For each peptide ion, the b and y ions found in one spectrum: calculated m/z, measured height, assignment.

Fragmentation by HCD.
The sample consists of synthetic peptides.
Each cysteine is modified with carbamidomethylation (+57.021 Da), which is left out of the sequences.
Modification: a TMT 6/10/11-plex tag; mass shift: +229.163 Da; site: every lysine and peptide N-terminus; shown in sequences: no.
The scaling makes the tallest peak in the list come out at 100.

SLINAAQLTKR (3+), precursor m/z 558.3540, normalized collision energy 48
• (175.119 52) = y1+
• (266.692 2) = y2++
• (317.202 67) = b1+
• (373.758 2) = y4++
• (430.286 100) = b2+
• (437.787 2) = y5++
• (473.306 2) = y6++
• (508.824 3) = y7++
• (532.377 4) = y2+
• (543.370 57) = b3+
• (565.846 5) = y8++
• (622.388 6) = y9++
• (633.424 4) = y3+
• (657.413 68) = b4+
• (728.450 28) = b5+
• (746.509 4) = y4+
• (799.488 14) = b6+
• (874.567 4) = y5+
• (927.546 7) = b7+
• (945.604 7) = y6+
• (1016.641 3) = y7+
• (1130.684 9) = y8+
• (1243.768 2) = y9+

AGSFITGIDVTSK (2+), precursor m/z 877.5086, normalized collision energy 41
• (301.207 35) = b1+
• (358.229 28) = b2+
• (376.276 38) = y1+
• (445.261 76) = b3+
• (446.271 7) = y6++
• (463.308 42) = y2+
• (592.329 100) = b4+
• (663.424 44) = y4+
• (705.413 43) = b5+
• (778.451 27) = y5+
• (806.461 23) = b6+
• (863.482 34) = b7+
• (891.535 5) = y6+
• (948.556 26) = y7+
• (976.567 10) = b8+
• (1049.604 20) = y8+
• (1091.593 44) = b9+
• (1162.688 8) = y9+
• (1190.662 6) = b10+
• (1291.710 3) = b11+
• (1309.756 2) = y10+
• (1396.788 3) = y11+
• (1453.810 2) = y12+

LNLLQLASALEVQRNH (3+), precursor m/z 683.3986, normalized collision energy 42
• (156.077 10) = y1+
• (270.120 5) = y2+
• (327.178 2) = y5++
• (343.254 7) = b1+
• (391.699 1) = y6++
• (426.221 5) = y3+
• (448.241 2) = y7++
• (457.297 39) = b2+
• (554.279 10) = y4+
• (570.381 100) = b3+
• (653.348 15) = y5+
• (683.465 60) = b4+
• (782.390 19) = y6+
• (811.524 63) = b5+
• (895.474 12) = y7+
• (924.608 7) = b6+
• (966.512 7) = y8+
• (995.645 2) = b7+
• (1053.544 16) = y9+
• (1082.677 2) = b8+
• (1124.581 11) = y10+
• (1237.665 3) = y11+

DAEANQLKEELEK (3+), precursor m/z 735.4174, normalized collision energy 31
• (345.197 26) = b1+
• (376.276 39) = y1+
• (416.234 8) = b2+
• (505.318 17) = y2+
• (545.277 24) = b3+
• (616.314 10) = b4+
• (617.376 22) = y6++
• (618.402 29) = y3+
• (664.882 42) = b8++
• (673.918 16) = y7++
• (729.404 100) = b9++
• (737.948 8) = y8++
• (747.445 26) = y4+
• (793.925 49) = b10++
• (794.969 15) = y9++
• (830.488 36) = y10++
• (850.467 28) = b11++
• (858.415 14) = b6+
• (876.488 25) = y5+
• (895.009 15) = y11++
• (914.988 33) = b12++
• (930.528 47) = y12++
• (971.500 15) = b7+
• (1233.745 12) = y6+

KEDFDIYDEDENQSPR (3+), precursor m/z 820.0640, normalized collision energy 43
• (175.119 9) = y1+
• (272.172 13) = y2+
• (294.218 3) = b1++
• (358.739 7) = b2++
• (359.204 5) = y3+
• (416.252 62) = b3++
• (487.262 4) = y4+
• (489.787 4) = b4++
• (547.300 100) = b5++
• (587.428 2) = b1+
• (601.305 10) = y5+
• (603.842 8) = b6++
• (685.374 2) = b7++
• (716.471 1) = b2+
• (730.348 18) = y6+
• (742.887 11) = b8++
• (807.409 1) = b9++
• (831.498 4) = b3+
• (845.375 5) = y7+
• (864.922 5) = b10++
• (974.417 9) = y8+
• (1089.444 6) = y9+
• (1093.593 7) = b5+
• (1252.508 3) = y10+
• (1365.592 3) = y11+

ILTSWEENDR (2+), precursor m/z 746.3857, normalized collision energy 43
• (175.119 100) = y1+
• (290.146 9) = y2+
• (343.254 62) = b1+
• (404.189 23) = y3+
• (456.338 28) = b2+
• (533.231 20) = y4+
• (557.386 24) = b3+
• (644.418 28) = b4+
• (662.274 4) = y5+
• (830.497 10) = b5+
• (848.353 6) = y6+
• (935.385 7) = y7+
• (959.540 6) = b6+
• (1036.433 10) = y8+
• (1088.583 3) = b7+
• (1149.517 16) = y9+
• (1317.652 5) = b9+

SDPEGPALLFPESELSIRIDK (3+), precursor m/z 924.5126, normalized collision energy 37
• (317.202 12) = b1+
• (376.276 57) = y1+
• (432.229 100) = b2+
• (491.303 5) = y2+
• (537.348 9) = y7++
• (604.387 5) = y3+
• (645.385 11) = y9++
• (658.325 11) = b4+
• (715.346 16) = b5+
• (758.433 19) = y11++
• (760.488 2) = y4+
• (831.967 8) = y12++
• (883.436 20) = b7+
• (888.509 7) = y13++
• (945.051 2) = y14++
• (996.520 14) = b8+
• (1029.096 2) = y16++
• (1057.607 7) = y17++
• (1073.688 3) = y7+
• (1109.604 8) = b9+
• (1170.654 13) = y19++
• (1198.631 3) = b20++
• (1256.672 4) = b10+
• (1289.763 3) = y9+
• (1515.858 14) = y11+
• (1662.926 3) = y12+

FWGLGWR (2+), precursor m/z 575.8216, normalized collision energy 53
• (175.119 100) = y1+
• (361.198 9) = y2+
• (377.239 91) = b1+
• (418.220 9) = y3+
• (563.318 37) = b2+
• (588.325 9) = y5+
• (620.339 73) = b3+
• (733.423 7) = b4+
• (774.405 7) = y6+